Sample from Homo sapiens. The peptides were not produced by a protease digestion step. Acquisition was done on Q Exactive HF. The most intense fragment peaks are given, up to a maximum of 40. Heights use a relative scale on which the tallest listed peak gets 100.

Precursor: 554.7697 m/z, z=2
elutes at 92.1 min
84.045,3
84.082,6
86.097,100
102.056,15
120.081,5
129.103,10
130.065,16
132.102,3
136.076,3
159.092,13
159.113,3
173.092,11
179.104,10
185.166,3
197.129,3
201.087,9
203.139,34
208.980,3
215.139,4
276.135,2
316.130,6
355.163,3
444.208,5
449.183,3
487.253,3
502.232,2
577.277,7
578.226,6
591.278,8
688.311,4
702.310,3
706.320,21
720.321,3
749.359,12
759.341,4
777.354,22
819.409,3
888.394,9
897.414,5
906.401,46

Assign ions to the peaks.
203.139 → y2 +LA
201.087 → b2 +AE
444.208 → b4 +KD
591.278 → b5 +F
777.354 → b6 +W
906.401 → b7 +E
759.341 → b6-H2O
888.394 → b7-H2O
173.092 → a2
749.359 → a6
316.130 → int. WE
449.183 → int. DFW
577.277 → int. KDFW
578.226 → int. DFWE
84.045 → imm(E-H2O)
84.082 → imm(K-NH3)
86.097 → imm(L/I)
102.056 → imm(E)
120.081 → imm(F)
159.092 → imm(W)

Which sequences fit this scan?
1) AEKDFWELA, probability 0.99